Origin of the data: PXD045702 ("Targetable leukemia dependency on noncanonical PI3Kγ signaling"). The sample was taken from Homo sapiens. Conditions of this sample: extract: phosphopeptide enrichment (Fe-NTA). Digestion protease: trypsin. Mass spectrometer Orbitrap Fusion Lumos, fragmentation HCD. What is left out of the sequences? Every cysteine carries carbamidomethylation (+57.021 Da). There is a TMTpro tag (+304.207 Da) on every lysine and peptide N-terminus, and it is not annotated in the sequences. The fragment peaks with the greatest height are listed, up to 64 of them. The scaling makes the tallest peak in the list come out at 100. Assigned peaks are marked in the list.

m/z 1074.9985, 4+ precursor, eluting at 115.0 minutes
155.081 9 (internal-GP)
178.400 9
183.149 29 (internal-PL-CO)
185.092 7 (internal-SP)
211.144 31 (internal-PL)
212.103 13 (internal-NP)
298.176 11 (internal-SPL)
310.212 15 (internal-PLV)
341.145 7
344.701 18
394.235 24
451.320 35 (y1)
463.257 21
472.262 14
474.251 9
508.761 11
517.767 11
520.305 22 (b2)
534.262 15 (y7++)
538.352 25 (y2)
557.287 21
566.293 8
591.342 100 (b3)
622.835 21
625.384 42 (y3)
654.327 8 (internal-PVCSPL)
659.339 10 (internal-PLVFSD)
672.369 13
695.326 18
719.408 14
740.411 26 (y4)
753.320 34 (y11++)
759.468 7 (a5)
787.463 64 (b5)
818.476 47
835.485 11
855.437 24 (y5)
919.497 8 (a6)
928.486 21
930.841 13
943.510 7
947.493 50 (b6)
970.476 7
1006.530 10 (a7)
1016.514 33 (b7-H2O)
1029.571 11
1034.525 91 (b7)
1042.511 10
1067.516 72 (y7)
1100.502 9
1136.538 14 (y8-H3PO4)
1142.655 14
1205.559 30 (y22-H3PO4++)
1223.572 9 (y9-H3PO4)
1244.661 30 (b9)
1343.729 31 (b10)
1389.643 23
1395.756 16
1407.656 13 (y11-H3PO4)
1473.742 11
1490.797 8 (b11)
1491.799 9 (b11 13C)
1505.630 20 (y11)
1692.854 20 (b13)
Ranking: {"SQAPVCSPLVFSDPLMGPASASSSNPSSS(ph)PDDDSSK": 0.95}
PTMs: phosphorylation on S29 | Chemical formula: C165[13C]14H285N42[15N]4O69PS2 | Calculated mass: 4295.9737 Da | Error: -2.0 ppm | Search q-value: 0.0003 | Protein match: TBC1 domain family member 5 (TBC1D5, Q92609) | Residues: 748-783 | Taxon: Homo sapiens | Neutral mass: 4295.965 Da